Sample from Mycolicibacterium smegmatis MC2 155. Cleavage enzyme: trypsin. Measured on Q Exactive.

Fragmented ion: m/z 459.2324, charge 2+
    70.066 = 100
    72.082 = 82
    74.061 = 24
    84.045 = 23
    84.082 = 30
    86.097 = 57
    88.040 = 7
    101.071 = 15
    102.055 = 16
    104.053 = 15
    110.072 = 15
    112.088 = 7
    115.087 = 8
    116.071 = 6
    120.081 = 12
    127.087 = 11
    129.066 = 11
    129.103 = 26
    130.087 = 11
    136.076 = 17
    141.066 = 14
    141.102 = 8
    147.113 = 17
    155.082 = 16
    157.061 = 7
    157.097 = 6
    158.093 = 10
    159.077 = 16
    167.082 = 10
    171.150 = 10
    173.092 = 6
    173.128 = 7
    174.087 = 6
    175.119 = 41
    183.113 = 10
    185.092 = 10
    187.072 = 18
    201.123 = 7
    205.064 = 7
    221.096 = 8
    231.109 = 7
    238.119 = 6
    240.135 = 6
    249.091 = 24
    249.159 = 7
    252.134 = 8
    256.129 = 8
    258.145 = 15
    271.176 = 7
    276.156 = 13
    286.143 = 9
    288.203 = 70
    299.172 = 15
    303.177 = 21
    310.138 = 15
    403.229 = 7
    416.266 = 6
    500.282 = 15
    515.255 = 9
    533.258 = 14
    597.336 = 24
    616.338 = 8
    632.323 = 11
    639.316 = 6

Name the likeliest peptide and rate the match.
{"ADVVAADEK": "99%"}

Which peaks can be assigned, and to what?
immonium V 72.082, immonium K-NH3 84.082, y1-H2O 129.103, immonium E-H2O 84.045, b2 187.072, y1 147.113, a2 159.077, immonium E 102.055, a3 258.145, y5 533.258, y2 276.156, y6 632.323, y1-NH3 130.087, b3 286.143, immonium D 88.040

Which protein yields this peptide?
3-dehydroquinate synthase (aroB, I7G891), residues 226 to 234.

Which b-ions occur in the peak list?
b2 and b3.